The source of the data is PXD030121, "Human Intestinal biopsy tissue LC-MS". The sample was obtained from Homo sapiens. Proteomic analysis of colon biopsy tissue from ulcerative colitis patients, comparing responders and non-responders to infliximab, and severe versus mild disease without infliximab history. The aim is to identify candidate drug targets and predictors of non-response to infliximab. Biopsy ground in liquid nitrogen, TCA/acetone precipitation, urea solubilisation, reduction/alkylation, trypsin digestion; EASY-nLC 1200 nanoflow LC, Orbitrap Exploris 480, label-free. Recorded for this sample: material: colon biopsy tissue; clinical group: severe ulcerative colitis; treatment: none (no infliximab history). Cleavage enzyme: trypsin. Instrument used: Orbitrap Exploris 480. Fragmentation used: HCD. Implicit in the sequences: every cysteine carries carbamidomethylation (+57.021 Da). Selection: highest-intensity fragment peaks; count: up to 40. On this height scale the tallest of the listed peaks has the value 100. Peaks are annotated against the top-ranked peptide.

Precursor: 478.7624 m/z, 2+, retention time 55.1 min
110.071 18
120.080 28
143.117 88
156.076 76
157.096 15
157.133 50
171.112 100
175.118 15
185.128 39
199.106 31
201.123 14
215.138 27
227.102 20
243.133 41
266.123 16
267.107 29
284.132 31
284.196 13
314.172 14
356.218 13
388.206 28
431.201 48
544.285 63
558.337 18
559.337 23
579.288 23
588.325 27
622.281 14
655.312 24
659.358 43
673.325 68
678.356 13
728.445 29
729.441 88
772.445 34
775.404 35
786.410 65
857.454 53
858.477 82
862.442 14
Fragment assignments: 156.076 (y1 +H) | 284.132 (y2 +Q) | 431.201 (y3 +F) | 544.285 (y4 +I) | 673.325 (y5 +E) | 786.410 (y6 +L) | 857.454 (y7 +A) | 171.112 (b2 +VA) | 284.196 (b3 +L) | 266.123 (y2-H2O) | 267.107 (y2-NH3) | 655.312 (y5-H2O) | 143.117 (a2) | 157.133 (AL-CO internal) | 185.128 (AL internal) | 215.138 (LE-CO internal) | 243.133 (LE internal) | 314.172 (ALE internal) | 356.218 (LEI internal) | 110.071 (imm(H)) | 120.080 (imm(F))
Rank 1: VALEIFQH (very strong)
Chemical formula: C45H69N11O12
Theoretical neutral mass: 955.5127 Da
Error: -2.6 ppm
Intensity explained: 62%
Backbone bonds with an ion: 7 of 7
From protein: Large ribosomal subunit protein mL39 (MRPL39, Q9NYK5)
Location: 225-232
Neutral mass: 955.510 Da
Cleavage: one end was not made by the enzyme
Order not fixed by the main ion series: none